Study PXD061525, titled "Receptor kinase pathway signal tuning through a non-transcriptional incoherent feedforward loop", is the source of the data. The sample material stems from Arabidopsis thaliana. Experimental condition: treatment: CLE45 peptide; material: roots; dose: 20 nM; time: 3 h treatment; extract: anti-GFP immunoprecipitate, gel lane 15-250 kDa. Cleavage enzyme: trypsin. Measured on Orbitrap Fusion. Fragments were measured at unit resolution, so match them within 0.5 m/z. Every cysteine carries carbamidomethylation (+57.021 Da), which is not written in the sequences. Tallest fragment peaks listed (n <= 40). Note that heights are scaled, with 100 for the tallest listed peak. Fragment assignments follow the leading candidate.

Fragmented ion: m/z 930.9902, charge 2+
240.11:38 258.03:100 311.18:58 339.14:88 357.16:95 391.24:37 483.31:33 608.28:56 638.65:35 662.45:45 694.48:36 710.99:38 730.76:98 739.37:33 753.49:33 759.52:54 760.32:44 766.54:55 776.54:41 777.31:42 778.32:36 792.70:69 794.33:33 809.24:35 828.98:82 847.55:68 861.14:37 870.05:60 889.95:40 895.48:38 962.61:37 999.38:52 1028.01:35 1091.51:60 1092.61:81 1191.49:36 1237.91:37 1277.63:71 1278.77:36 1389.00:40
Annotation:
391.24,y3+ +FPK
662.45,y6+ +GTI
776.54,y7+ +N
962.61,y9+ +SV
1091.51,y10+ +E
1277.63,y12+ +SV
258.03,b2+ +EQ
357.16,b3+ +V
240.11,b2-H2O+
339.14,b3-H2O+
1278.77,y12+ isotope
Matches:
1) EQVVQSVESVNGTIFPK: 0.99
Monoisotopic mass: 1859.9629 Da
Intensity explained: 32%
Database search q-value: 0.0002
Residues the ladder does not order: E1-Q2, V4-Q5, S6-V7, S9-V10, G12-I14, F15-K17